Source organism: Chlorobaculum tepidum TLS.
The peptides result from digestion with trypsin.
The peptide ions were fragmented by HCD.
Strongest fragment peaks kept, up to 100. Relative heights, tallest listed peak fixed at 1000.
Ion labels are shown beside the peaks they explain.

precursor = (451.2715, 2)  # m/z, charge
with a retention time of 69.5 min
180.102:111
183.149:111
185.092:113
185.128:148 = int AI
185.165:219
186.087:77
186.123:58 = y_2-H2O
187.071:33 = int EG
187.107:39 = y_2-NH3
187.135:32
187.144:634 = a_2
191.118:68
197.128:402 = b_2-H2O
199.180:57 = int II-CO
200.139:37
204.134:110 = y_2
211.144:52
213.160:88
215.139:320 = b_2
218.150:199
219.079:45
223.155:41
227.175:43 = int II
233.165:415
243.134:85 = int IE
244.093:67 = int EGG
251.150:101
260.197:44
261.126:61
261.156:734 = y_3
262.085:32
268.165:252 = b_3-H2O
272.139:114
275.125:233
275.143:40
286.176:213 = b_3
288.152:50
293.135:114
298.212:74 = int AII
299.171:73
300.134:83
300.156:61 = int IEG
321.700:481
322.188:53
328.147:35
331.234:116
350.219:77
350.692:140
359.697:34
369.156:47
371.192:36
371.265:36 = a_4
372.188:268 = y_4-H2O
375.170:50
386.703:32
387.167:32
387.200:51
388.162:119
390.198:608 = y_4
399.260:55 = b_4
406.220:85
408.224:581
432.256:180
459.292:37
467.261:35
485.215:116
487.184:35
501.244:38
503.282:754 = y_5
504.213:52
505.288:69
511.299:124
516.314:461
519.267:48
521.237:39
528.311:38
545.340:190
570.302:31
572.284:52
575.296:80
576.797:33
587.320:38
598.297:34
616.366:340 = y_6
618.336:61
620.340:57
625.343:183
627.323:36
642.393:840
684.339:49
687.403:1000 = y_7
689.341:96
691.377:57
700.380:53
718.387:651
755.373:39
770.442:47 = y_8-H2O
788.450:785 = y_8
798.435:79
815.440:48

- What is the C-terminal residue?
  K = lysine.

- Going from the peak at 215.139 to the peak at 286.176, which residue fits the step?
  The gap comes to 71.037. The residue that fits is alanine (A), residue mass 71.037.

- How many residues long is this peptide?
  A total of 9 residues.

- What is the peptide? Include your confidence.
  ITAIIEGGK
Confidence in the match: very strong
Competing matches: none in contention

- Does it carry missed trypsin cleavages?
  None.

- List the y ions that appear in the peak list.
  y2, y3, y4, y5, y6, y7 and y8.